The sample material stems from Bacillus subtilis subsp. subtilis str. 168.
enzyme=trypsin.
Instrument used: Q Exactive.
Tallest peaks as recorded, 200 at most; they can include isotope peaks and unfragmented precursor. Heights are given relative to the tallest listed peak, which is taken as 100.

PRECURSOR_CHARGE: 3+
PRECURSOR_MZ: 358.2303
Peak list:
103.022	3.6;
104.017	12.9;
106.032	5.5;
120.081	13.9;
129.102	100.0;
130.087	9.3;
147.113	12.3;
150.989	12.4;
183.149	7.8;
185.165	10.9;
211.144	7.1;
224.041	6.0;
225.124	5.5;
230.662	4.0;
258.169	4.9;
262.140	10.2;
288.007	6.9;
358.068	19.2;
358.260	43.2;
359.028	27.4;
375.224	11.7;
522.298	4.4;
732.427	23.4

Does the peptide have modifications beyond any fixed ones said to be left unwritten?
No modifications to list.

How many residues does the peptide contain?
Peptide length = 9 residues.

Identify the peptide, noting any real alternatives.
VIKPLFLDK
Conf.: 99%

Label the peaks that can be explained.
120.081 is imm F; 129.102 is y1-H2O; 130.087 is y1-NH3; 147.113 is y1; 185.165 is a2; 211.144 is b4-NH3++; 262.140 is y2; 375.224 is y3; 522.298 is y4; 732.427 is y6

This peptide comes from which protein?
DNA methyltransferase A (dnmA, O31504), residues 305 to 313.